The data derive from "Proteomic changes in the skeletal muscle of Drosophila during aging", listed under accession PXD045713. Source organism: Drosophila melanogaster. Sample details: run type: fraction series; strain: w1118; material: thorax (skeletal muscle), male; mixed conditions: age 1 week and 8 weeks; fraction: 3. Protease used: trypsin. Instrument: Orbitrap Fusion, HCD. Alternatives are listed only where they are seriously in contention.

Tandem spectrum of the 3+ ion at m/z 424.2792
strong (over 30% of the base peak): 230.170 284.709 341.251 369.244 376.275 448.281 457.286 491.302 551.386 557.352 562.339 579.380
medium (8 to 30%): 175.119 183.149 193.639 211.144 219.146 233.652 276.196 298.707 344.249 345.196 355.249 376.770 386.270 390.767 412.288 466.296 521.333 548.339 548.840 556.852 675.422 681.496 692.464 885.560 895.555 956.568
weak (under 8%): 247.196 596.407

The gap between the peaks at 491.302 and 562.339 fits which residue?
For a gap of 71.037, the match is alanine (A), with residue mass 71.037.

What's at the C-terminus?
K, that is, lysine.

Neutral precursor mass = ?
Subtract 1.00728 from the m/z and multiply the result by 3: 1269.816 Da.

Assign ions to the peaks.
376.275 -> y1, 491.302 -> y2, 562.339 -> y3, 675.422 -> y4, 885.560 -> y6, 386.270 -> b1, 193.639 -> b1^2+, 596.407 -> b3, 298.707 -> b3^2+, 355.249 -> b4^2+, 390.767 -> b5^2+, 895.555 -> b6, 448.281 -> b6^2+, 466.296 -> b2-NH3, 233.652 -> b2-NH3^2+, 579.380 -> b3-NH3, 692.464 -> b4-NH3, 183.149 -> int. PL-CO, 211.144 -> int. PL, 230.170 -> whole tag

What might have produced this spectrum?
[+229.1629]-RPLLADK[+229.1629] - 0.99

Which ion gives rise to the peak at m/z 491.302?
m/z 491.302 is labelled y2, which refers to the last 2 residues (DK), charge 1+.

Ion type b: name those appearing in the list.
b1, b3, b4, b5 and b6.

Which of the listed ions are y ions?
y1, y2, y3, y4 and y6.

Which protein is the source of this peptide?
RE23632p (Dmel\CG12746, Q8IGV3), residues 351 to 357 (shared; other genes: 1).